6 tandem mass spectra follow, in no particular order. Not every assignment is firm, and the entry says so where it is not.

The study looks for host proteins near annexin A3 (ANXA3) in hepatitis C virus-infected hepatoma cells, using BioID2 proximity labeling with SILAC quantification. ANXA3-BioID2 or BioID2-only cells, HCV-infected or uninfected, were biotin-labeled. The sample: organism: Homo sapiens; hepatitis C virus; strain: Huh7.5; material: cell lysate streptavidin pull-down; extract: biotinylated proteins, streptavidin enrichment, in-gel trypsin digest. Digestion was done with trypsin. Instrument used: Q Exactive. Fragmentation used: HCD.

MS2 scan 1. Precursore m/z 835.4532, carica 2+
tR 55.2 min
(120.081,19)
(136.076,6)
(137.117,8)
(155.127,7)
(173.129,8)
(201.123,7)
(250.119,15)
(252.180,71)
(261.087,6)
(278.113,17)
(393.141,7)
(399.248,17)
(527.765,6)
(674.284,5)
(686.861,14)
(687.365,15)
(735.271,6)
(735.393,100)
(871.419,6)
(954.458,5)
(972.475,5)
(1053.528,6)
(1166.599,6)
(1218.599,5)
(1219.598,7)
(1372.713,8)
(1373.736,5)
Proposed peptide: VTPPEGYEVVTVFPK[Label:13C(6)15N(2)]
P(correct): 90%
Source protein: PDZ and LIM domain protein 1 (PDLIM1, O00151); Location: 315-329; Precursor neutral mass: 1668.892 Da; Order taken from the database: V1-T2, P4-V9, V10-V12
Fragment ions: {"y13++": 735.393, "y2": 252.180, "imm F": 120.081, "y3": 399.248, "y12++ 13C": 687.365, "y12++": 686.861, "y12": 1372.713, "y1-H2O": 137.117, "a2": 173.129, "b2": 201.123, "y1": 155.127, "imm Y": 136.076, "b10-H2O": 1053.528, "b9": 972.475, "b9-H2O": 954.458}

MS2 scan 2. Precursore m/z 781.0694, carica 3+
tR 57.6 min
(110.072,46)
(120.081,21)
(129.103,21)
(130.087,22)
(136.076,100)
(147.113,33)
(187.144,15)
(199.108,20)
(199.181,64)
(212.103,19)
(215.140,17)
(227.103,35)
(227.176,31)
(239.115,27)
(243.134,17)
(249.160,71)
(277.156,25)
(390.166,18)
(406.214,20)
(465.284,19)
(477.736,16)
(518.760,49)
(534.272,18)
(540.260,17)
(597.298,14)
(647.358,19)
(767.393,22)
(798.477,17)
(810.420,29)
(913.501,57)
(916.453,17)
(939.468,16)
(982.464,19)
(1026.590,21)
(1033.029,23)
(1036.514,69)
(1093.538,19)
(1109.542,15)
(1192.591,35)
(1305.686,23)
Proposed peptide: LYAEE[Carbamidomethyl]RYPILPEYLQC[Carbamidomethyl]VK
P(correct): 35%
Could also be: LYAE[Carbamidomethyl]ERYPILPEYLQC[Carbamidomethyl]VK (prob. 35%); something unlisted (prob. 30%)
Precursor neutral mass: 2340.186 Da
Fragment ions for the leading candidate: {"imm Y": 136.076, "a2": 249.160, "y8": 1036.514, "internal-IL-CO": 199.181, "y8++": 518.760, "b9": 1192.591, "internal-PE": 227.103, "y1": 147.113, "internal-IL": 227.176, "y6": 810.420, "b2": 277.156, "y16++": 1033.029, "b10": 1305.686, "y1-NH3": 130.087, "y1-H2O": 129.103, "y3": 406.214, "internal-PE-CO": 199.108, "b7": 982.464, "y5": 647.358, "internal-PEY": 390.166, "y4": 534.272, "b8++": 540.260, "y7": 939.468}

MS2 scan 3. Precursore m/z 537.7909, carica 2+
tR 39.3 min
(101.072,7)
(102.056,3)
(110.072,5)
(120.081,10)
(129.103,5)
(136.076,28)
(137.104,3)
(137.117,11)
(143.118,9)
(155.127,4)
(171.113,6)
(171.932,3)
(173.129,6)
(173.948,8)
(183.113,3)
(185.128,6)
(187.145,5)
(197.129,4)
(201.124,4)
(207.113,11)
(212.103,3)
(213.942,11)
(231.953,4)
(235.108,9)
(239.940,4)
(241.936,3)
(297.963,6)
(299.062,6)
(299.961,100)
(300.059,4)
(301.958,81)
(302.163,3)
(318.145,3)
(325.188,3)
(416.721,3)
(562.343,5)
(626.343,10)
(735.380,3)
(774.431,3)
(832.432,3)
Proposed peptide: YATLPNIM[Oxidation]K[Label:13C(6)15N(2)]
P(correct): 45%
Could also be: something unlisted (prob. 55%)
Precursor neutral mass: 1073.567 Da
Fragment ions: {"imm Y": 136.076, "a2": 207.113, "y1-H2O": 137.117, "y5": 626.343, "b2": 235.108, "y5-CH4SO": 562.343, "y1": 155.127, "b3-H2O": 318.145, "y2": 302.163}

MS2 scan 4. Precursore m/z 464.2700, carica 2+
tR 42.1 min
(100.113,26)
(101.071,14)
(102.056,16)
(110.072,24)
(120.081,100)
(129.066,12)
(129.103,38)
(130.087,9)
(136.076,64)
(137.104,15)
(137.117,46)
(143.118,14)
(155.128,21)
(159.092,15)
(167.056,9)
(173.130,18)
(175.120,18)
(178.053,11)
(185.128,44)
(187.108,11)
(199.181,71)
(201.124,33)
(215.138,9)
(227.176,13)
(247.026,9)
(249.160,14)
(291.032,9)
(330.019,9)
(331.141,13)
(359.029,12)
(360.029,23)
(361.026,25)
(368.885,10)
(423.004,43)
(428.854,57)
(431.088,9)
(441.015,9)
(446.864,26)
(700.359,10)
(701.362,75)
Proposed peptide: unassigned
Precursor neutral mass: 926.525 Da

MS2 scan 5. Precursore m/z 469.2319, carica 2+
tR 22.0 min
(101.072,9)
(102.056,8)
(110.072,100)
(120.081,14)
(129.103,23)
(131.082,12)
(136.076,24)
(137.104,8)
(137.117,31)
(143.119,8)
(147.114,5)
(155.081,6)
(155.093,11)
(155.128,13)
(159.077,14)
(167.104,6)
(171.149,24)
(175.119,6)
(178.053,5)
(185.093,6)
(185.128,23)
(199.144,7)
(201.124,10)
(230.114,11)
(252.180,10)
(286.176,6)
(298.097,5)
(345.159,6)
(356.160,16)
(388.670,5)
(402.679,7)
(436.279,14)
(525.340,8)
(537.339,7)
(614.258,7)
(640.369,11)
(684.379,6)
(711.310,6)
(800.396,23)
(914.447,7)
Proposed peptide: HC[Carbamidomethyl]DLQVR[Label:13C(6)15N(4)]
P(correct): 98%
Source protein: Eukaryotic translation initiation factor 3 subunit A (EIF3A, Q14152); Location: 477-483; Precursor neutral mass: 936.449 Da; Order taken from the database: L4-V6
Fragment ions: {"imm H": 110.072, "y1": 185.128, "y6": 800.396, "y5": 640.369, "imm Q": 101.072, "y4": 525.340, "b2": 298.097}

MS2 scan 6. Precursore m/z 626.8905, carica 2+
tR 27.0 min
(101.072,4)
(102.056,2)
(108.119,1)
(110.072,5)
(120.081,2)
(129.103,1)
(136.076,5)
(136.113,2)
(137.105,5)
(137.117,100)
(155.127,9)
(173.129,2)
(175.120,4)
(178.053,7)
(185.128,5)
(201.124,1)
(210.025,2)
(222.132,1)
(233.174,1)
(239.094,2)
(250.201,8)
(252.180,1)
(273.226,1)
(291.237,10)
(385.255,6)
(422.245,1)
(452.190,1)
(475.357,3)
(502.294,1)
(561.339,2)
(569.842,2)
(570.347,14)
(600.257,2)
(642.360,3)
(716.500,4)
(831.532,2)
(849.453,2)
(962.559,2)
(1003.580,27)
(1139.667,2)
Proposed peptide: LK[Label:13C(6)15N(2)]GDDLQAIK[Label:13C(6)15N(2)]K[Label:13C(6)15N(2)]
P(correct): 99%
Source protein: Heterogeneous nuclear ribonucleoproteins C1/C2 (HNRNPC, P07910); Location: 188-198; Precursor neutral mass: 1251.766 Da; Order taken from the database: G3-D4, L6-Q7
Fragment ions: {"y1-H2O": 137.117, "y9": 1003.580, "y10++": 570.347, "y2": 291.237, "y1": 155.127, "b2": 250.201, "y6": 716.500, "imm Q": 101.072, "y4": 475.357, "b8": 849.453, "y7": 831.532, "y10-H2O++": 561.339, "b2-NH3": 233.174, "b4": 422.245, "y9++": 502.294, "y2-H2O": 273.226}